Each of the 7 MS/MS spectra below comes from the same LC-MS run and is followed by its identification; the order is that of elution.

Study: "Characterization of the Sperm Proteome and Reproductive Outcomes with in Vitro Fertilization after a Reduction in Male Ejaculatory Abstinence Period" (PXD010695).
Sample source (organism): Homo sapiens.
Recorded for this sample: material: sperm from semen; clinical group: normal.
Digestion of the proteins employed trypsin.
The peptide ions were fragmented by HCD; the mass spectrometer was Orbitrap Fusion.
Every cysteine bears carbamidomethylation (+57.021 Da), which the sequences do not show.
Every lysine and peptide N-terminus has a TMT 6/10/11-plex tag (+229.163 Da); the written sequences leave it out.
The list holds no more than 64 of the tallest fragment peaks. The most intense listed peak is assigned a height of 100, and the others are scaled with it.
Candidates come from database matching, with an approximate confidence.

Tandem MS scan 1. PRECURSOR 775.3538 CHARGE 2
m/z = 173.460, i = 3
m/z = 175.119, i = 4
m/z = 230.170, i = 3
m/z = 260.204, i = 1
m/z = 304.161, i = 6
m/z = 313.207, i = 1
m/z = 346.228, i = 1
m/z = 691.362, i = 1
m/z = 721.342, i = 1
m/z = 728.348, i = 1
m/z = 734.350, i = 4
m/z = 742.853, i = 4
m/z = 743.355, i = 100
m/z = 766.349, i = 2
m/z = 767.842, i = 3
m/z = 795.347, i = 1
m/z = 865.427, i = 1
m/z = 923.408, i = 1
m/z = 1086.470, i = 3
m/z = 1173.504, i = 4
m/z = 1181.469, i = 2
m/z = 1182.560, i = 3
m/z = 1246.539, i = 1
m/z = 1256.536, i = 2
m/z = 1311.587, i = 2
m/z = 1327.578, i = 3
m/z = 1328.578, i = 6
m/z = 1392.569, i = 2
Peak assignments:
ion	m/z
y1	175.119
intact tag	230.170
y2	304.161
b4-CH4SO	691.362
parent-CH4SO++	743.355
parent-H2O++	766.349
y7	795.347
b6-CH4SO	865.427
y8	923.408
y9	1086.470
y10	1173.504
b9	1246.539
b10-CH4SO	1311.587
Leading candidate: M[Oxidation]SYQSSSTEER - very likely, 90%
Calculated mass: 1548.6929 Da

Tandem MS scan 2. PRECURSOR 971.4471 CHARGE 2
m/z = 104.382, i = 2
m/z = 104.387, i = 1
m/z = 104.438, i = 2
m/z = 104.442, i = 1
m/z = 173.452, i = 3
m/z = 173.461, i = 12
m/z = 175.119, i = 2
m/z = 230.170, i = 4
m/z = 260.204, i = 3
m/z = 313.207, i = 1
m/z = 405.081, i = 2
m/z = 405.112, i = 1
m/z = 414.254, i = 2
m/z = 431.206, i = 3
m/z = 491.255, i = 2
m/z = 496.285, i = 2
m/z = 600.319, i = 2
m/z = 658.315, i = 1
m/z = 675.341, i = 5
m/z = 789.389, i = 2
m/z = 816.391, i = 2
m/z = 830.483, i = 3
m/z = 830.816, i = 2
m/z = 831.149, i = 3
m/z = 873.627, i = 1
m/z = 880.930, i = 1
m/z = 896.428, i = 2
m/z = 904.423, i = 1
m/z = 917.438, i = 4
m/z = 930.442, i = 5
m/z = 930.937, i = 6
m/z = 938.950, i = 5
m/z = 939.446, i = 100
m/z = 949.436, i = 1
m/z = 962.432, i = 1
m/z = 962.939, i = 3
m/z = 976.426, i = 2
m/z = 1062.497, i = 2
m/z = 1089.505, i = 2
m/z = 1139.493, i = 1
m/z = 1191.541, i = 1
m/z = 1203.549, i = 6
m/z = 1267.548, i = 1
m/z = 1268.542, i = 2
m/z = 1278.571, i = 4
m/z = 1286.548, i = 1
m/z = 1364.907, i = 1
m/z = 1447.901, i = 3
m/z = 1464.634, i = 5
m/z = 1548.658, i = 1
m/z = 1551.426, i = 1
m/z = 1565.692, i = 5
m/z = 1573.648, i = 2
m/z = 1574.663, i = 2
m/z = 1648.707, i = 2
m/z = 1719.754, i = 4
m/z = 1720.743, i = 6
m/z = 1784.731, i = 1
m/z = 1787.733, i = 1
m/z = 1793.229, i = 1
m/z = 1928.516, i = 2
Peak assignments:
ion	m/z
y1	175.119
intact tag	230.170
b2-CH4SO	414.254
y4	491.255
b4-CH4SO	600.319
y6-NH3	658.315
y6	675.341
y7	789.389
b6-CH4SO	816.391
parent-CH4SO++	939.446
parent-H2O++	962.432
parent-NH3++	962.939
b7-CH4SO	976.426
y9	1062.497
b8-CH4SO	1089.505
y10	1191.541
b9-CH4SO	1203.549
b9	1267.548
b9 13C	1268.542
y11	1278.571
y13	1464.634
y14-NH3	1548.658
y14	1565.692
Leading candidate: M[Oxidation]TGESECLNPSTQSR - very likely, 90%
Calculated mass: 1940.8771 Da

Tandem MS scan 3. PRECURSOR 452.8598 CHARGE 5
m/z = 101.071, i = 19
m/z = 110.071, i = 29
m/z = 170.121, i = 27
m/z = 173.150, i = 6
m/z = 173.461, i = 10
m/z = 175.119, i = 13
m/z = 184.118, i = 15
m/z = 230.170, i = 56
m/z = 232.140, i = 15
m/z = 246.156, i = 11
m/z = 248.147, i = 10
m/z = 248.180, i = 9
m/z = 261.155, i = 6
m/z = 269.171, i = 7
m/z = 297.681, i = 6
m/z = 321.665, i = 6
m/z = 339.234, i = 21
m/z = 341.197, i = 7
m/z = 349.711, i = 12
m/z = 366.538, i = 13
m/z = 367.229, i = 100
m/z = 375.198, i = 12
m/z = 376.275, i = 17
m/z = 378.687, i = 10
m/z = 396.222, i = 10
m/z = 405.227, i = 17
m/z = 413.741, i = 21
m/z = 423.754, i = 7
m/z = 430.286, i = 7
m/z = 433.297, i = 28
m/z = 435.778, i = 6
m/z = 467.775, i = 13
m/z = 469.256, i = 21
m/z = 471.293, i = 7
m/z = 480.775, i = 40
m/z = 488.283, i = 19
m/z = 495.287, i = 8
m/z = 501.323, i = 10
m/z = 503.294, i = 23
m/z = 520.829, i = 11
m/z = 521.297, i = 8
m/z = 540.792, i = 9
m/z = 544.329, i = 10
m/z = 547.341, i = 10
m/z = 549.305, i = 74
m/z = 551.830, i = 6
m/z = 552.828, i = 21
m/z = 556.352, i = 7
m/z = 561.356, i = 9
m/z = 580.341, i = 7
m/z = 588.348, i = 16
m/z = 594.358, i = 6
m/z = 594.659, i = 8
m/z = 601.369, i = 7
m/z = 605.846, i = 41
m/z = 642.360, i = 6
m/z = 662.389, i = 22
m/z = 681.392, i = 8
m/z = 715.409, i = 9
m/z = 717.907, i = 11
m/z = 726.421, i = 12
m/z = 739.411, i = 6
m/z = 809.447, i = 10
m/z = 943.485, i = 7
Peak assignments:
ion	m/z
imm(Q)	101.071
imm(H)	110.071
y1	175.119
b1++	184.118
intact tag	230.170
y2	232.140
b3++	269.171
b4++	297.681
a1	339.234
b5++	341.197
y7+++	366.538
b1	367.229
b6-H2O++	396.222
b6++	405.227
y5++	423.754
b7++	469.256
y6++	480.775
y7-NH3++	540.792
y7++	549.305
b4	594.358
y8++	605.846
b10-NH3++	642.360
y9++	662.389
b5	681.392
y10-NH3++	717.907
y10++	726.421
b6	809.447
Leading candidate: HLGGSQQLLHNKQEGR - near certain, 99%
Calculated mass: 2259.2602 Da

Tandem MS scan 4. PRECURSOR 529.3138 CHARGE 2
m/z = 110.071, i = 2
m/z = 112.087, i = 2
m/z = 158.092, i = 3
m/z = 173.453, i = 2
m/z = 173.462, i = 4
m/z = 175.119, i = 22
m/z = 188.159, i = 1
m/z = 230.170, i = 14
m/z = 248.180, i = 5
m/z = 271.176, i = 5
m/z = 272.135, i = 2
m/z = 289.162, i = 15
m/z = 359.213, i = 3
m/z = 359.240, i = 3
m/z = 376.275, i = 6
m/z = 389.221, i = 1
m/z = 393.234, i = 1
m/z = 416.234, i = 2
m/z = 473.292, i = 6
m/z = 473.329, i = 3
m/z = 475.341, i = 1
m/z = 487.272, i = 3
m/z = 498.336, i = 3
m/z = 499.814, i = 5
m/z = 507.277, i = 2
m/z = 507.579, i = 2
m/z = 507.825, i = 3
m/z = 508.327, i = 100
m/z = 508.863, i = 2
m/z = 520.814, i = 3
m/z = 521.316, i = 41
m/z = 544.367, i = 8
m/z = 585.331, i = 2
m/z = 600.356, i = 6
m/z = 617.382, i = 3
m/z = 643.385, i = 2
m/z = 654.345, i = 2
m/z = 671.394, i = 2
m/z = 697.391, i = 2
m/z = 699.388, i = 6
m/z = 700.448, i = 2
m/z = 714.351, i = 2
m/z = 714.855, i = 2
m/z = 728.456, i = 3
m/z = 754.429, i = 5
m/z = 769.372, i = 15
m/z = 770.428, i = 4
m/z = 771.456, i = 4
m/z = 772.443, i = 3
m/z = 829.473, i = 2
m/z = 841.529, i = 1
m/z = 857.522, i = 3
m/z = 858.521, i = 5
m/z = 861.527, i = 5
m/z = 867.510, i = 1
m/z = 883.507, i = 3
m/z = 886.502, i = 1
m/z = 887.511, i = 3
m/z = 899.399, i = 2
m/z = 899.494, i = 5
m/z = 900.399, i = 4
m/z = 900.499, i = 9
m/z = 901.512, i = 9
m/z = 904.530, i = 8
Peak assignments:
ion	m/z
imm(R-NH3)	112.087
y1-NH3	158.092
y1	175.119
intact tag	230.170
y2-NH3	271.176
y3	359.240
b3	473.292
y5	585.331
a5	671.394
b5	699.388
b6	770.428
b7	883.507
Leading candidate: SGVPEALR - very likely, 90%
Calculated mass: 1056.6130 Da

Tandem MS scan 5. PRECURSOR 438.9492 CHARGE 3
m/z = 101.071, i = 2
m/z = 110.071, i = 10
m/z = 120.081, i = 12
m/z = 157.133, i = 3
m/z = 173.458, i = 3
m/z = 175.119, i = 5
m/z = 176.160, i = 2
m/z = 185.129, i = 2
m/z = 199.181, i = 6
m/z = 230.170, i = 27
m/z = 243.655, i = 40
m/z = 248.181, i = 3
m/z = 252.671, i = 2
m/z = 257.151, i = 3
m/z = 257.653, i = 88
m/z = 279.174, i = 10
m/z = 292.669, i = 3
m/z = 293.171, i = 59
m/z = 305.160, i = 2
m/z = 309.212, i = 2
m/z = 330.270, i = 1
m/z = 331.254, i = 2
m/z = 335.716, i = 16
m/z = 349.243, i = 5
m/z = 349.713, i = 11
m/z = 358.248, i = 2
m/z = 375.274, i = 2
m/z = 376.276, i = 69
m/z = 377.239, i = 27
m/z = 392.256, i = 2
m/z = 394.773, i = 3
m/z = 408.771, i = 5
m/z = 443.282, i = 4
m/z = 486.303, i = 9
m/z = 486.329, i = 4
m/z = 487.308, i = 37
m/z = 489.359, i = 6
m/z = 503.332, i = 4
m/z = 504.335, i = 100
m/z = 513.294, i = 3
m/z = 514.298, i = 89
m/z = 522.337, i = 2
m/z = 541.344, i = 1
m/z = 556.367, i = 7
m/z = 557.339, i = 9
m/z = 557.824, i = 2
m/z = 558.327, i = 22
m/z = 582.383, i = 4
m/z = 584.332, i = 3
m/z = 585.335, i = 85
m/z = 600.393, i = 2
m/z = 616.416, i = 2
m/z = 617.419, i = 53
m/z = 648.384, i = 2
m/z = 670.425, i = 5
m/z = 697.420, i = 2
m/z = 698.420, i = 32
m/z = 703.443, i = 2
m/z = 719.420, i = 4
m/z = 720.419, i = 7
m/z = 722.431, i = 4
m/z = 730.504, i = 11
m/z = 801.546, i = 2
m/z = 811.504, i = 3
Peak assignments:
ion	m/z
imm(Q)	101.071
imm(H)	110.071
imm(F)	120.081
internal AL-CO	157.133
internal AL	185.129
intact tag	230.170
y2++	252.671
b2++	257.653
b3++	293.171
y3++	309.212
a1	349.243
b4++	349.713
y1	376.276
b1	377.239
a2	486.303
y2-NH3	487.308
y2	504.335
b2	514.298
a3	557.339
b3	585.335
y3-NH3	600.393
y3	617.419
a4	670.425
b4	698.420
y4	730.504
y5	801.546
b5	811.504
Leading candidate: FHALIQK - near certain, 99%
Calculated mass: 1313.8225 Da

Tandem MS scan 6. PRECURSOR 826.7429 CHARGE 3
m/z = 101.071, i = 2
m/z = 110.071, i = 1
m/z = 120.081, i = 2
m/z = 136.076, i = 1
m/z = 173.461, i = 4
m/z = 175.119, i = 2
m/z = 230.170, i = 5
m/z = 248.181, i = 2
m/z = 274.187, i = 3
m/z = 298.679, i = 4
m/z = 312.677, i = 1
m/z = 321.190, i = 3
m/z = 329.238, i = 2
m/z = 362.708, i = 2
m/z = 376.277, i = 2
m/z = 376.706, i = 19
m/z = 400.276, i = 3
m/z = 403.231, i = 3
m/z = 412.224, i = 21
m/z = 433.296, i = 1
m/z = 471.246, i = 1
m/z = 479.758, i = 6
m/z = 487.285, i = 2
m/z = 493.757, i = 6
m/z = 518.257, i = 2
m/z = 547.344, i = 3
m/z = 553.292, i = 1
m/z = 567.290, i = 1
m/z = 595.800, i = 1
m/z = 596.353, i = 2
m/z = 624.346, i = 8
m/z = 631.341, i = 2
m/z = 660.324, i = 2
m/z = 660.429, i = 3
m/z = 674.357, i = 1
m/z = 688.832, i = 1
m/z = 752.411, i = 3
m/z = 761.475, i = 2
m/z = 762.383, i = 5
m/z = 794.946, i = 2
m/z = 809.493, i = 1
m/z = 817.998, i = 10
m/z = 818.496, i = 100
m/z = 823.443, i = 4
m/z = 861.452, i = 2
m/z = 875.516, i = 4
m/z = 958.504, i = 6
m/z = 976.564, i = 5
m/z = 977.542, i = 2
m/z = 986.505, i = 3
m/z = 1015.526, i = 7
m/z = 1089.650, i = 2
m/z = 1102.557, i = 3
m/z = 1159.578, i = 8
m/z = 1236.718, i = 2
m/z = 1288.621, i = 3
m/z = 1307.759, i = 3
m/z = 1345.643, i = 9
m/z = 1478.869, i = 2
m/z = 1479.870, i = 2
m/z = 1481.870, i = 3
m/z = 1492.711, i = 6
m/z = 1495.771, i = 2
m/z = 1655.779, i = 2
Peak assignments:
ion	m/z
imm(Q)	101.071
imm(H)	110.071
imm(F)	120.081
imm(Y)	136.076
y1	175.119
intact tag	230.170
y2	274.187
b3++	312.677
b4++	376.706
y3	403.231
b5++	412.224
y8-NH3++	471.246
y8++	479.758
b2	487.285
b6++	493.757
y4	518.257
b7++	567.290
b8++	595.800
a3	596.353
b3	624.346
y5	631.341
b9++	660.324
b10++	688.832
b4	752.411
y6	762.383
b5	823.443
y7	861.452
y8	958.504
b6	986.505
y9	1015.526
y10	1102.557
y11	1159.578
y12	1288.621
y13	1345.643
y14	1492.711
y15	1655.779
Leading candidate: AWHQAYFGEGSGPVMLDEVR - near certain, 99%
Calculated mass: 2477.2001 Da

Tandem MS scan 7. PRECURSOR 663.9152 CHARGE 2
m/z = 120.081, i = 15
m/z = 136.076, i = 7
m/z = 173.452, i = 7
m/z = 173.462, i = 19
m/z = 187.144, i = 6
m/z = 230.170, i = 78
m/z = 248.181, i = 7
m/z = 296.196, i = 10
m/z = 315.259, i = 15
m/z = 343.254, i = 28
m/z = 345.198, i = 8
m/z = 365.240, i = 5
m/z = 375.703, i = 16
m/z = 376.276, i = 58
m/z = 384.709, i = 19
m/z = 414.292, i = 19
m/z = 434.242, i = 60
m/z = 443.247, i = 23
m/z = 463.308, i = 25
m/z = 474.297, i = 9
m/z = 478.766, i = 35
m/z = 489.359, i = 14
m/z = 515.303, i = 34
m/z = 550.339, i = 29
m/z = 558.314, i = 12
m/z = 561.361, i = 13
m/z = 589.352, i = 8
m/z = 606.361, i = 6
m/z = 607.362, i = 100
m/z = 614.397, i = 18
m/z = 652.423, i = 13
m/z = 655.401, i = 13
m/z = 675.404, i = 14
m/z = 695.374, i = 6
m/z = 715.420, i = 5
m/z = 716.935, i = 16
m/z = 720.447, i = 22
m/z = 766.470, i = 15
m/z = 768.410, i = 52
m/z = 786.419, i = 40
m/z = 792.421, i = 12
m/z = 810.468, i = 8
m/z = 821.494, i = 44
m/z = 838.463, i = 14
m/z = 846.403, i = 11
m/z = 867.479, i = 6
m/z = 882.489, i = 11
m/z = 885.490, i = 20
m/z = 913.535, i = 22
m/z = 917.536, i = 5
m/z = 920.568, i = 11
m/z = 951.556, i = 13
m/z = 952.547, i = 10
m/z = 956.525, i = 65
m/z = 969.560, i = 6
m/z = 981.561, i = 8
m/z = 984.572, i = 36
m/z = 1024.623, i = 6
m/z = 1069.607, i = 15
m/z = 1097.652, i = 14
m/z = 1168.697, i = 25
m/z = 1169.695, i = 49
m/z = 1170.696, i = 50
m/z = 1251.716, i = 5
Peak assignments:
ion	m/z
imm(F)	120.081
imm(Y)	136.076
intact tag	230.170
a1	315.259
b1	343.254
y1	376.276
b2	414.292
y2	489.359
b3	561.361
y3	652.423
parent-NH3++	655.401
b4	675.404
y4	766.470
a5	810.468
b5	838.463
y5	913.535
b6	951.556
y6	984.572
Leading candidate: LAFNYLK - near certain, 99%
Calculated mass: 1325.8113 Da